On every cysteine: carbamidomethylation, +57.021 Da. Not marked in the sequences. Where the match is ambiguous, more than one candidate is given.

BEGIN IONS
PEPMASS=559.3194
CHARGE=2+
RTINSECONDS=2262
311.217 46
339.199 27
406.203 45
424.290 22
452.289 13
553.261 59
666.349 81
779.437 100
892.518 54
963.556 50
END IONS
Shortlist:
#1 GPALLLFSDGK [0.99]
Modifications: none
Elemental formula: C52H84N12O15
Precursor error: +5.7 ppm
Intensity explained: 72%
Bonds covered: 5 of 10
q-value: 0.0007
Measured neutral mass: 1116.624 Da
Peptide ends: one end was not made by the enzyme
Ion assignments: [(553.26, "y5"), (666.35, "y6"), (779.44, "y7"), (892.52, "y8"), (963.56, "y9"), (452.29, "b5")]

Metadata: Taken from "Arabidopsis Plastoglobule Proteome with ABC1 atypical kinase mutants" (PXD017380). Sample species: Arabidopsis thaliana. Proteolysis was carried out with trypsin. What were the spectra measured on? Q Exactive.